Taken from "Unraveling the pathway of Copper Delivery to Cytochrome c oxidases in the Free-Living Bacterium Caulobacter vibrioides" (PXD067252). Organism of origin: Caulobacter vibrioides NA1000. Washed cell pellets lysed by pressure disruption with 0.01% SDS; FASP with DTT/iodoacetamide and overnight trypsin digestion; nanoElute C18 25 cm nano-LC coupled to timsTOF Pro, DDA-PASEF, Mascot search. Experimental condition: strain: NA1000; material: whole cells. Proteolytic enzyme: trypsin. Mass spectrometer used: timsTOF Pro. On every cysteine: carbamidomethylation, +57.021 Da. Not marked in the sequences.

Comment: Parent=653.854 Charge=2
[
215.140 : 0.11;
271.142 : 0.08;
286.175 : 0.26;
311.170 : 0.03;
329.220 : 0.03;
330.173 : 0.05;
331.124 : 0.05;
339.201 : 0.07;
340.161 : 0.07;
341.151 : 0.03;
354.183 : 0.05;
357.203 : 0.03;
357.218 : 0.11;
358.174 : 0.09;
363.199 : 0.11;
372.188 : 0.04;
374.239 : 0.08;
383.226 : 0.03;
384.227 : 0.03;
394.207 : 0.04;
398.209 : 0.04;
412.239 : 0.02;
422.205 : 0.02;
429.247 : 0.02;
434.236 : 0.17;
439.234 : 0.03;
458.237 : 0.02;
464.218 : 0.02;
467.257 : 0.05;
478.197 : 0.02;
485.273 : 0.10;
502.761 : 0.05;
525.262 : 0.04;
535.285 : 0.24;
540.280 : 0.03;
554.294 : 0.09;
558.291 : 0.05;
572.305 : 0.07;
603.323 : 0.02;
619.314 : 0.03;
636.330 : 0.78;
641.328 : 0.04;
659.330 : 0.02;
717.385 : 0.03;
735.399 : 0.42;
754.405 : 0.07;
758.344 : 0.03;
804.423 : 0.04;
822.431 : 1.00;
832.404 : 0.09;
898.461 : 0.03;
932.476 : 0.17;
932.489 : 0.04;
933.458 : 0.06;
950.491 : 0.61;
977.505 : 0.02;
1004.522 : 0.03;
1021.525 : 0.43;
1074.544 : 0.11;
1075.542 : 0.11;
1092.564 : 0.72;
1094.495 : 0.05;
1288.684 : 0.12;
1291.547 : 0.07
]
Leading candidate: TIAAQSVTTATSR
Confidence: very high
Monoisotopic mass: 1305.6888 Da; Explained intensity: 79%; Species: Caulobacter vibrioides; Order not shown by the fragments: T11-R13
Matched peaks: 215.14: b2; 271.14: int. AAQ; 286.18: b3; 339.20: b4-H2O; 358.17: int. AAQS; 363.20: y3; 384.23: int. IAAQ; 434.24: y4; 467.26: b5-H2O; 485.27: b5; 535.29: y5; 554.29: b6-H2O; 572.31: b6; 603.32: y12++; 636.33: y6; 717.39: y7-H2O; 735.40: y7; 754.41: b8-H2O; 804.42: y8-H2O; 822.43: y8; 932.48: y9-H2O; 933.46: y9-NH3; 950.49: y9; 1021.53: y10; 1074.54: y11-H2O; 1075.54: y11-NH3; 1092.56: y11